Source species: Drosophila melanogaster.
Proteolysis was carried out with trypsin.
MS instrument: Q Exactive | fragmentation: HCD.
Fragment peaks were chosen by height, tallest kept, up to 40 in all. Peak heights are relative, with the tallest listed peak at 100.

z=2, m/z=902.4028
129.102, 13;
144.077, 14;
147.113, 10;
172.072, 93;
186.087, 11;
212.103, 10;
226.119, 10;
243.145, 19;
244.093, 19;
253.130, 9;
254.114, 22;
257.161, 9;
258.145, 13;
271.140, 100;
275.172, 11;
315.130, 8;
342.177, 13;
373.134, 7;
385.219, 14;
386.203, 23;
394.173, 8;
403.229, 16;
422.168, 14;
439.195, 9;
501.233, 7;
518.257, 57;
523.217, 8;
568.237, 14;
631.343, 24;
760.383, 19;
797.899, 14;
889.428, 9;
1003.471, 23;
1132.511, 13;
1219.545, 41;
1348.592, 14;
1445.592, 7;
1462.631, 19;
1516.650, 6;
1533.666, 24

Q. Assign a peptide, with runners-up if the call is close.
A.
  NGVANESENEEIDQQK: 99%

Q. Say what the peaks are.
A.
* 129.102 = y1-H2O
* 144.077 = a2
* 147.113 = y1
* 172.072 = b2
* 186.087 = int(AN)
* 243.145 = a3
* 244.093 = int(NE)
* 253.130 = b3-H2O
* 254.114 = b3-NH3
* 257.161 = y2-H2O
* 258.145 = y2-NH3
* 271.140 = b3
* 275.172 = y2
* 315.130 = int(ANE)
* 342.177 = b4
* 373.134 = int(ENE)
* 385.219 = y3-H2O
* 386.203 = y3-NH3
* 403.229 = y3
* 439.195 = b5-NH3
* 501.233 = y4-NH3
* 518.257 = y4
* 568.237 = b6-NH3
* 631.343 = y5
* 760.383 = y6
* 889.428 = y7
* 1003.471 = y8
* 1132.511 = y9
* 1219.545 = y10
* 1348.592 = y11
* 1445.592 = y12-NH3
* 1462.631 = y12
* 1516.650 = y13-NH3
* 1533.666 = y13

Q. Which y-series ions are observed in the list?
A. y1, y2, y3, y4, y5, y6, y7, y8, y9, y10, y11, y12 and y13.

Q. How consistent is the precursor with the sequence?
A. By calculation the m/z is 902.4032, which means an error of -0.5 ppm.

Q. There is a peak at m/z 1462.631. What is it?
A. m/z 1462.631 is identified as y12, representing the last 12 residues (NESENEEIDQQK), charge 1+.